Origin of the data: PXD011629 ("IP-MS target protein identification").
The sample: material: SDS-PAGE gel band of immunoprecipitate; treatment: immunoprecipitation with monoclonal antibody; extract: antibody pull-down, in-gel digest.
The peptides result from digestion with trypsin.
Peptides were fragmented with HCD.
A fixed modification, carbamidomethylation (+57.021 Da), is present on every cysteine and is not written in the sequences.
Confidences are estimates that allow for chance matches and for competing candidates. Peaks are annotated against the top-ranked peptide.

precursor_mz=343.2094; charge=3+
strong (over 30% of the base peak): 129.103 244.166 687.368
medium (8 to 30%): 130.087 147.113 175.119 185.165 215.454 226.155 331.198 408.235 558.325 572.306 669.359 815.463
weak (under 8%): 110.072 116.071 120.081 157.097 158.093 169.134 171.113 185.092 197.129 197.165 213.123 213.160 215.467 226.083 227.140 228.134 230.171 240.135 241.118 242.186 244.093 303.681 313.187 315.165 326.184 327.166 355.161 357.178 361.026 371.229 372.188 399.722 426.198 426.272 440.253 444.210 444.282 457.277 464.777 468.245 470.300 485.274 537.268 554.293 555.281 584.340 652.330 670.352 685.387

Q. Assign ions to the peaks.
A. [(147.113, "y1 +K"), (244.166, "y2 +P"), (331.198, "y3 +S"), (444.282, "y4 +L"), (558.325, "y5 +N"), (687.368, "y6 +E"), (815.463, "y7 +K"), (408.235, "y7^2"), (464.777, "y8^2 +I"), (213.160, "b2 +VI"), (470.300, "b4 +KE"), (584.340, "b5 +N"), (129.103, "y1-18"), (130.087, "y1-17"), (226.155, "y2-18"), (227.140, "y2-17"), (313.187, "y3-18"), (157.097, "y3-18^2"), (426.272, "y4-18"), (669.359, "y6-18"), (399.722, "y7-17^2"), (185.165, "a2"), (185.092, "int(SP)"), (226.083, "int(EN-18)"), (228.134, "int(NL)"), (242.186, "int(IK)"), (244.093, "int(EN)"), (315.165, "int(NLS)"), (357.178, "int(ENL)"), (371.229, "int(IKE)"), (372.188, "int(KEN)"), (444.210, "int(ENLS)"), (485.274, "int(IKEN)")]

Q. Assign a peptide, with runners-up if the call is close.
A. VIKENLSPK (firm, 99%)

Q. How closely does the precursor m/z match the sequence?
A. Calculated m/z: 343.2097; error: -0.9 ppm.